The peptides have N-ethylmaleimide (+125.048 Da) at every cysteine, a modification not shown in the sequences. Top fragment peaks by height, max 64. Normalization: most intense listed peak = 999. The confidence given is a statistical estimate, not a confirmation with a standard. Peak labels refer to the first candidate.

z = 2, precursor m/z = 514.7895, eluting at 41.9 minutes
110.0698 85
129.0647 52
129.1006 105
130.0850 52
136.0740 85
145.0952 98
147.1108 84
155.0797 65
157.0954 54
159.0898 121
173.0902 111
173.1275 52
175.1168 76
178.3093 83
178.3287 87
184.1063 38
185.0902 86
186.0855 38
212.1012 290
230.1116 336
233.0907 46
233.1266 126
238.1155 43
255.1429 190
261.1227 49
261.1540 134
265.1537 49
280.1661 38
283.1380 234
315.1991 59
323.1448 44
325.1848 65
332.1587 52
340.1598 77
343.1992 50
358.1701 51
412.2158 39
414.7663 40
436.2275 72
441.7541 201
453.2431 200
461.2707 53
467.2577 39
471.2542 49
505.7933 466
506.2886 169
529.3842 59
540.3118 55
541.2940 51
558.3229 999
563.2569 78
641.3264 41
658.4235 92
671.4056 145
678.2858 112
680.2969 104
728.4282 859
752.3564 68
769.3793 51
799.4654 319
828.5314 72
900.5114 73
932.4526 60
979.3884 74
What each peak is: 147.1108 [y1]; 261.1540 [y2]; 461.2707 [y4]; 558.3229 [y5]; 671.4056 [y6]; 728.4282 [y7]; 799.4654 [y8]; 900.5114 [y9]; 129.0647 [b2]; 230.1116 [b3]; 358.1701 [b5]; 471.2542 [b6]; 129.1006 [y1-H2O]; 130.0850 [y1-NH3]; 540.3118 [y5-H2O]; 541.2940 [y5-NH3]; 441.7541 [y9-H2O++]; 212.1012 [b3-H2O]; 283.1380 [b4-H2O]; 340.1598 [b5-H2O]; 453.2431 [b6-H2O]; 145.0952 [internal-AT-CO]; 155.0797 [internal-AT-H2O]; 157.0954 [internal-PS-CO]; 173.0902 [internal-AT]; 185.0902 [internal-PS]; 412.2158 [internal-PSLN]
Suggested sequence: GATAGLPSLNK 99%
Modifications: none
Chemical formula: C44H77N13O15
Monoisotopic mass: 1027.5662 Da
Measured neutral mass: 1027.564 Da
Peptide ends: one end was not made by the enzyme
Order taken from the database: G1-A2, S8-L9

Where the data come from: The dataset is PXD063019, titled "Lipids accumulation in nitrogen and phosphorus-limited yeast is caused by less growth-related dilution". The study's record names Yarrowia lipolytica and Rhodotorula toruloides. Digestion protease: trypsin. Fragmentation: HCD.